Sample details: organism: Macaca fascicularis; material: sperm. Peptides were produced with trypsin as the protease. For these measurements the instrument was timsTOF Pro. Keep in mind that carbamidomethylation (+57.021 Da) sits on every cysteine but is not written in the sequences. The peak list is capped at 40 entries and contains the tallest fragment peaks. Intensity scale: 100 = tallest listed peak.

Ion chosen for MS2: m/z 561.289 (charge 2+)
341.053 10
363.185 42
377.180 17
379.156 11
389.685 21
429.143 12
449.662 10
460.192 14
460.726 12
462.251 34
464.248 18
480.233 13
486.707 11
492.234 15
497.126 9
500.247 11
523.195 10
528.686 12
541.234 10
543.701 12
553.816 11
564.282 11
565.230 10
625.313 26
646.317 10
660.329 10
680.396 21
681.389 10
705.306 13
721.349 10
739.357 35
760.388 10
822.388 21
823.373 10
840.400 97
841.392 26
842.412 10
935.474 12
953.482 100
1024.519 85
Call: PAITNYVTDK, 99%
Mods: none
Elemental formula: C50H80N12O17
Calculated monoisotopic mass: 1120.5764 Da
Termini: one end was not made by the enzyme
Peak assignments:
341.053 10 none
363.185 42 y3
377.180 17 internal-NYV
379.156 11 internal-TNY
389.685 21 none
429.143 12 none
449.662 10 none
460.192 14 none
460.726 12 none
462.251 34 y4
464.248 18 none
480.233 13 none
486.707 11 none
492.234 15 none
497.126 9 none
500.247 11 none
523.195 10 none
528.686 12 none
541.234 10 none
543.701 12 none
553.816 11 none
564.282 11 none
565.230 10 none
625.313 26 y5
646.317 10 none
660.329 10 b6
680.396 21 none
681.389 10 none
705.306 13 none
721.349 10 y6-18
739.357 35 y6
760.388 10 none
822.388 21 y7-18
823.373 10 y7-17
840.400 97 y7
841.392 26 none
842.412 10 none
935.474 12 y8-18
953.482 100 y8
1024.519 85 y9